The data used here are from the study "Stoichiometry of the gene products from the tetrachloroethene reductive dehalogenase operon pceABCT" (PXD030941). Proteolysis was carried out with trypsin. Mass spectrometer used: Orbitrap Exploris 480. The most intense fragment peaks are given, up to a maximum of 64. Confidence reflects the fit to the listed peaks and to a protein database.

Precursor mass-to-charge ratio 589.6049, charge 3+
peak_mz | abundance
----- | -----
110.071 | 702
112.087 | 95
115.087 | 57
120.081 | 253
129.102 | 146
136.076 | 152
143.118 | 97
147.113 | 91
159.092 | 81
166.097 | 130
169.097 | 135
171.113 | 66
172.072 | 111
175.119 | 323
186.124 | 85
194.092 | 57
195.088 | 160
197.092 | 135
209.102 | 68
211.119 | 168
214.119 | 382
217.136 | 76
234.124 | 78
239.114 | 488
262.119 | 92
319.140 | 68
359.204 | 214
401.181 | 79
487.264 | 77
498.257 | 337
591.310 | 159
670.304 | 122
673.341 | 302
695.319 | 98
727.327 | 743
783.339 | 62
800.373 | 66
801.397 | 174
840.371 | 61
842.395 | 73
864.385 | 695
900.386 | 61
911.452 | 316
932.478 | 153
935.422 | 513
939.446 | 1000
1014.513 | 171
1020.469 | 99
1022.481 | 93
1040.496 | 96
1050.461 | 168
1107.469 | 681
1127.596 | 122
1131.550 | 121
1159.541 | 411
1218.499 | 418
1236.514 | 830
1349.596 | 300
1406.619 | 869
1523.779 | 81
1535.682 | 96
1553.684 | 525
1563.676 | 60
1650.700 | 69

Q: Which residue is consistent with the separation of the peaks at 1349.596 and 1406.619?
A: The two peaks differ by 57.023; this matches glycine (G), residue mass 57.021.

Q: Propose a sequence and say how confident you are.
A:
1. VNFGIEGDAHGGDWHR [0.99]

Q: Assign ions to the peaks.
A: 110.071 is immonium H, 112.087 is immonium R-NH3, 120.081 is immonium F, 143.118 is int. GI-CO, 159.092 is immonium W, 171.113 is int. GI, 175.119 is y1, 186.124 is a2, 195.088 is int. HG, 197.092 is b2-NH3, 209.102 is int. AH, 214.119 is b2, 234.124 is int. NF-CO, 262.119 is int. NF, 319.140 is int. NFG, 401.181 is b4-NH3, 498.257 is y3, 670.304 is y5, 727.327 is y6, 864.385 is y7, 935.422 is y8, 1107.469 is y10, 1218.499 is y11-H2O, 1236.514 is y11, 1349.596 is y12, 1406.619 is y13, 1535.682 is y14-H2O, 1553.684 is y14, 1650.700 is y15-NH3